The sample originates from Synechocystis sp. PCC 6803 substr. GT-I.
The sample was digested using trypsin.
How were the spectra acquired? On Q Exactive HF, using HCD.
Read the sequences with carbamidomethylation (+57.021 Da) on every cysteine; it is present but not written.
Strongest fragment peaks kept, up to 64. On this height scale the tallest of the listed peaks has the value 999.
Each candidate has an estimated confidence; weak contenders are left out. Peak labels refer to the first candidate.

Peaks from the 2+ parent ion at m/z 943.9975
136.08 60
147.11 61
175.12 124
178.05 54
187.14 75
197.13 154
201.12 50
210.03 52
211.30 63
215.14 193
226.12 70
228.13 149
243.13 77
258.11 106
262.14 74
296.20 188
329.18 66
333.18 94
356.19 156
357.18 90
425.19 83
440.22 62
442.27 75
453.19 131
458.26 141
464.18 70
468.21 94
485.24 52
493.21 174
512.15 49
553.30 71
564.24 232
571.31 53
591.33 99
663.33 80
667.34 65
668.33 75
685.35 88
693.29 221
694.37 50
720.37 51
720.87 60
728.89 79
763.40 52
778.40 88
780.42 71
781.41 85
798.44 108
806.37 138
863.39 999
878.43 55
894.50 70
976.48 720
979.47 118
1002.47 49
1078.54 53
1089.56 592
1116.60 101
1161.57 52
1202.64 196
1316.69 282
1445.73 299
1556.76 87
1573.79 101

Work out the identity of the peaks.
y1 +K	147.11
y2 +D	262.14
y3 +A	333.18
y4 +C	493.21
y5 +A	564.24
y6 +E	693.29
y7 +L	806.37
y8 +G	863.39
y9 +L	976.48
y10 +L	1089.56
y11 +L	1202.64
y12 +N	1316.69
y13 +E	1445.73
y14 +Q	1573.79
b2 +LT	215.14
b4 +VQ	442.27
b5 +E	571.31
b6 +N	685.35
b7 +L	798.44
y14-NH3	1556.76
y14-H2O++	778.40
b2-H2O	197.13
b3-H2O	296.20
b5-H2O	553.30
b6-H2O	667.34
b6-NH3	668.33
b7-H2O	780.42
b7-NH3	781.41
a2	187.14
TV internal	201.12
VQ internal	228.13
LE internal	243.13
QE internal	258.11
TVQ internal	329.18
VQE internal	357.18
QENL internal	485.24

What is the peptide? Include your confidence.
LTVQENLLLGLEACADK [99%]

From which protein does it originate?
High-affinity branched-chain amino acid transport ATP-binding protein (braG or livF, Q55753), residues 107 to 123.

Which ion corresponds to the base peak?
That's y8 at m/z 863.39, in other words the last 8 residues (GLEACADK), charge 1+.

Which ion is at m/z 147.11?
m/z: 147.11 | Ion: y1 | Description: the last residue (K), charge 1+

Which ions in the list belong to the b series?
b2, b4, b5, b6 and b7.